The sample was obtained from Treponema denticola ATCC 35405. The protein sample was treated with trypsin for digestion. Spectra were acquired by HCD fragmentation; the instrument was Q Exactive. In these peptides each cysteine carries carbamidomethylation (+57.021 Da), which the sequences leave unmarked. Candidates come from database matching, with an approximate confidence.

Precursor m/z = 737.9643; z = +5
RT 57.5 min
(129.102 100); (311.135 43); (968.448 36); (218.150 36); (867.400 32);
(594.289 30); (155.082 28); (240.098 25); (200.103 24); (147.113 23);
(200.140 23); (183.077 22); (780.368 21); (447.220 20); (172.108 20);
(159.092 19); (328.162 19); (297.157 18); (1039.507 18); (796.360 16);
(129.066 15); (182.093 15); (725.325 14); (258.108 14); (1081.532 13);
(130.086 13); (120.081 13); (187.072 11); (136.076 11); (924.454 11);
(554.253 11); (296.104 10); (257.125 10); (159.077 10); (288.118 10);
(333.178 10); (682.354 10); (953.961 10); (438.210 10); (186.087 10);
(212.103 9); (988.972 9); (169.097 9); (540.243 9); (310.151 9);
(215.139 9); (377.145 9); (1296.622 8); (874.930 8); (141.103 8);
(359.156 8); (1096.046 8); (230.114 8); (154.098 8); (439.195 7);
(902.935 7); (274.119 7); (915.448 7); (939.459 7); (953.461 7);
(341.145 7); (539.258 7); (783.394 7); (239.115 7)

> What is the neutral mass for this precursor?
Multiplying (m/z − 1.00728) by 5 gives a neutral mass of 3684.785 Da.

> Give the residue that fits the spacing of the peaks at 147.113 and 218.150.
Subtraction gives 71.037, which matches the residue mass of alanine (A) (71.037).

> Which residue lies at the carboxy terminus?
Lysine, written K.

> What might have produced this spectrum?
QAQQTGEAKPAQQELTATGHADKSQLTSWFNDAK
Reliability: high, 99%
Alternatives: none

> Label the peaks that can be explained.
120.08 [immonium F]; 129.10 [y1-H2O]; 130.09 [y1-NH3]; 141.10 [internal-PA-CO]; 147.11 [y1]; 159.08 [internal-TG]; 159.09 [immonium W]; 169.10 [internal-PA]; 172.11 [a2]; 182.09 [b2-H2O]; 183.08 [b2-NH3]; 187.07 [internal-GE]; 200.10 [b2]; 200.14 [y2-H2O]; 212.10 [internal-QT-H2O]; 215.14 [internal-LT]; 218.15 [y2]; 230.11 [internal-QT]; 240.10 [internal-QE-H2O]; 257.13 [internal-QQ]; 258.11 [internal-QE]; 274.12 [internal-SW]; 288.12 [internal-TGE]; 297.16 [internal-PAQ]; 310.15 [b3-H2O]; 311.14 [b3-NH3]; 328.16 [b3]; 333.18 [y3]; 359.16 [internal-TGEA]; 377.15 [internal-FND]; 438.21 [b4-H2O]; 439.20 [b4-NH3]; 447.22 [y4]; 539.26 [b5-H2O]; 540.24 [b5-NH3]; 554.25 [internal-PAQQE]; 594.29 [y5]; 725.33 [b7-H2O]; 780.37 [y6]; 796.36 [b8-H2O]; 867.40 [y7]; 902.94 [y16(2+)]; 915.45 [y25(3+)]; 924.45 [b9-H2O]; 953.46 [y17(2+)]; 953.96 [y17(2+) M+1]; 968.45 [y8]; 988.97 [y18(2+)]; 1081.53 [y9]; 1096.05 [y20(2+)]; 1296.62 [y11]

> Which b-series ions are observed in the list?
b2 and b3.

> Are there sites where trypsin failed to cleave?
1 in total, after K23.